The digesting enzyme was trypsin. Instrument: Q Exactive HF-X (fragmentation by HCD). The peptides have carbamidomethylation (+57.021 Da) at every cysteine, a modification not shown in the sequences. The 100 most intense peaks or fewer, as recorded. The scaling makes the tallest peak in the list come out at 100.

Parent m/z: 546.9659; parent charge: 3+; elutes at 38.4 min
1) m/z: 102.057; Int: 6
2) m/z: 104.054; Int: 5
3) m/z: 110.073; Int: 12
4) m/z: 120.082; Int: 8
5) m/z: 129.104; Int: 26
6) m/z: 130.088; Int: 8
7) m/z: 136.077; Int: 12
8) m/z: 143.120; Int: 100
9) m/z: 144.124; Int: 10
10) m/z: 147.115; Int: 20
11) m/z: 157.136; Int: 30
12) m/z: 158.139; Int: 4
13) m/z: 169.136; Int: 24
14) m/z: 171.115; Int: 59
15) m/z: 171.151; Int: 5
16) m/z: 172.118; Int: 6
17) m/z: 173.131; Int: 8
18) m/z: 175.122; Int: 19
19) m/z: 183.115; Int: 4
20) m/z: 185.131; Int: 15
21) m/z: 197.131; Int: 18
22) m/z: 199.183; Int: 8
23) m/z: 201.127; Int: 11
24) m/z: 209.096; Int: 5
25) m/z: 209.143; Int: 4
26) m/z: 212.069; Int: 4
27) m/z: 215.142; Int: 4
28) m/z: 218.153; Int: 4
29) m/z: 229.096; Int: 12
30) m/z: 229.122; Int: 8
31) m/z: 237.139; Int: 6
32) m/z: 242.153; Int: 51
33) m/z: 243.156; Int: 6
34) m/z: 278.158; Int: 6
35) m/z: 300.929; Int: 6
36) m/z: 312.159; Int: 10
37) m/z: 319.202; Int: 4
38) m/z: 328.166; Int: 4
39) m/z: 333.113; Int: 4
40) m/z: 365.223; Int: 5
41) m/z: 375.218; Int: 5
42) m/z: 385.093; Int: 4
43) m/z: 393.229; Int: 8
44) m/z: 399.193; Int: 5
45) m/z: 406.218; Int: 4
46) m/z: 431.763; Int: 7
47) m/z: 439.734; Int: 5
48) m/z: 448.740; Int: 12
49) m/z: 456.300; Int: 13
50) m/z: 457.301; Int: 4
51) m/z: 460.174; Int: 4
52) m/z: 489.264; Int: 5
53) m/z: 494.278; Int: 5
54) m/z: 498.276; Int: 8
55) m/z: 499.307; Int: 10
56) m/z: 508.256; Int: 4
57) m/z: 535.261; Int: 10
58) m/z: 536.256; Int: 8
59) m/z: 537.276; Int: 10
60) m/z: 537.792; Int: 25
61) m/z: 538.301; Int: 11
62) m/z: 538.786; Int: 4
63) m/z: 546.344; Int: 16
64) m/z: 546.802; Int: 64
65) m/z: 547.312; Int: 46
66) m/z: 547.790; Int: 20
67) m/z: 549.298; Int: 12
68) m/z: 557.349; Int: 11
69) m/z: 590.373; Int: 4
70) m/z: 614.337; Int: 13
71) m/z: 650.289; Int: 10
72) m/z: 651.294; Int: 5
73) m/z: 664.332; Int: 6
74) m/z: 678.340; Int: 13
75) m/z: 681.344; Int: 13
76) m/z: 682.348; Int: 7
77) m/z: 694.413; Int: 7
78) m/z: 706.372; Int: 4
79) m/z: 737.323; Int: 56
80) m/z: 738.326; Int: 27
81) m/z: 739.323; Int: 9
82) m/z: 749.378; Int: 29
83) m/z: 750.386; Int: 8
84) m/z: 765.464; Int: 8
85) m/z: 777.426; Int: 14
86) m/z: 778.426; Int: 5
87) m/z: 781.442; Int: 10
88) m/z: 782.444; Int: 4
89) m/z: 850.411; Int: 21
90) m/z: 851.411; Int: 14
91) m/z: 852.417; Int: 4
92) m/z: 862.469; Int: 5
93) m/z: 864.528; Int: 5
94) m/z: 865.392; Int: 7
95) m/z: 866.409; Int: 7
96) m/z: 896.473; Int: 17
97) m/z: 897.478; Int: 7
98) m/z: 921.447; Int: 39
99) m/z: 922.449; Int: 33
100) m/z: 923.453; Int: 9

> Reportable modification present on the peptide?
Negative.

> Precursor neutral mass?
Subtract 1.00728 from the m/z and multiply the result by 3: 1637.876 Da.

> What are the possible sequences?
KKYEDLLAETETAK
ID confidence: near certain

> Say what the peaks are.
* 102.057 = Imm-E
* 129.104 = b2++
* 130.088 = y1-NH3
* 136.077 = Imm-Y
* 147.115 = y1
* 201.127 = y2-NH3
* 218.153 = y2
* 319.202 = y3
* 549.298 = y5
* 664.332 = b5
* 678.340 = y6
* 749.378 = y7
* 750.386 = y7 isotope
* 777.426 = b6
* 778.426 = b6 isotope
* 862.469 = y8
Probably mixed in: GIALSDEQMK [z=2] - b2 171.115, b3 242.153, y2 278.158, y3 406.218, y4 535.261, y5 650.289, y6 737.323, y7 850.411, y8 921.447